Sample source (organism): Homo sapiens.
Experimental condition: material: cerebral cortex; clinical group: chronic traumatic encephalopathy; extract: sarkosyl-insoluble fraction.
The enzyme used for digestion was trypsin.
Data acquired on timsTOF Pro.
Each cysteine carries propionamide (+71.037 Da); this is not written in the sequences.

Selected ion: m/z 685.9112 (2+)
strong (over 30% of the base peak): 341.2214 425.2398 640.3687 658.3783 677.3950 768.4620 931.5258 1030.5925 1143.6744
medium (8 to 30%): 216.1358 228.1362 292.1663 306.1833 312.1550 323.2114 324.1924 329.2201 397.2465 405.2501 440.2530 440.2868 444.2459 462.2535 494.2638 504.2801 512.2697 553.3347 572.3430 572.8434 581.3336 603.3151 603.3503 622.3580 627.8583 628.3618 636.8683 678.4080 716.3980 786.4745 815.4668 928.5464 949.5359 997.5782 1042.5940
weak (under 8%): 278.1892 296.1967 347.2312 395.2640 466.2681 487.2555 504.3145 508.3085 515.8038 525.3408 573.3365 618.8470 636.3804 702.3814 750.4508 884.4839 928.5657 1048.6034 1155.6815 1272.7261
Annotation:
216.14: y2
228.14: b2
292.17: internal YK
312.16: internal PVD
323.21: b3-18
324.19: b3-17
329.22: y3
341.22: b3
425.24: internal PVDL
440.25: internal KPVD
440.29: b4
444.25: y4
466.27: y8^2+
494.26: internal PVDLS[-18.0106]
504.28: internal QIVY
515.80: y9^2+
572.34: y10^2+
603.35: b5
622.36: y6-18
627.86: y11-17^2+
628.36: y11-17^2+ iso1
636.38: y11^2+
640.37: y6
677.40: p-17^2+
750.45: y7-18
768.46: y7
931.53: y8
1030.59: y9
1042.59: b9
1143.67: y10
1155.68: b10
Potential peptides:
  VQIVYKPVDLS[-18.0106]K, 0.90
Modifications: dehydration on S11
Formula: C65H107N15O17
Precursor mass error: +8.0 ppm
Bond coverage: 9 of 11
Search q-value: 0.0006
Protein: Microtubule-associated protein tau (MAPT, P10636)
Protein positions: 623-634
Observed mass: 1369.808 Da